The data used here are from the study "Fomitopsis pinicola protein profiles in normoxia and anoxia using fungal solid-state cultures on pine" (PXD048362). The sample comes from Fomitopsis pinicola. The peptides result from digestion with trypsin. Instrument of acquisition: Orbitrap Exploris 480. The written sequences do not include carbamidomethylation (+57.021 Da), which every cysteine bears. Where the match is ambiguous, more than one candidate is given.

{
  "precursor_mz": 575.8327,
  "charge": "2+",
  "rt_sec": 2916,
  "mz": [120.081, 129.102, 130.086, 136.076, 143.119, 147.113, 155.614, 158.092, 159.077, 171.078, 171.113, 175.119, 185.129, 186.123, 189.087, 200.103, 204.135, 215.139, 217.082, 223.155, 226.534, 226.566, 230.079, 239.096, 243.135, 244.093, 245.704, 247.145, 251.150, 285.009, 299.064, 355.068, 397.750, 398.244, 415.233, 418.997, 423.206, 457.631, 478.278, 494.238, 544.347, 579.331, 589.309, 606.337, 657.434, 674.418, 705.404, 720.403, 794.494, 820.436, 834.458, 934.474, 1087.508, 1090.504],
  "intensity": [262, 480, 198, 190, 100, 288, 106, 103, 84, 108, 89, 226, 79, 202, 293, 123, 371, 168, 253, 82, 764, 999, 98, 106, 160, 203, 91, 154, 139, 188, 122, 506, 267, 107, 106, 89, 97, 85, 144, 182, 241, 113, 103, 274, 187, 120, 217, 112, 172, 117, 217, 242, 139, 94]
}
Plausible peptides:
1) ADGIHILNIGK: leaning, 75%
2) ADGIHIINIGK: doubtful, 25%
Measured neutral mass: 1149.651 Da
Peak identities for the first candidate: {"129.102": "y1-H2O", "130.086": "y1-NH3", "147.113": "y1", "159.077": "a2", "186.123": "y2-H2O", "204.135": "y2", "244.093": "b3", "397.750": "y7++", "398.244": "int(LNIG)", "478.278": "int(HILN)", "494.238": "b5", "544.347": "y5", "589.309": "b6-H2O", "657.434": "y6", "720.403": "b7", "794.494": "y7", "834.458": "b8"}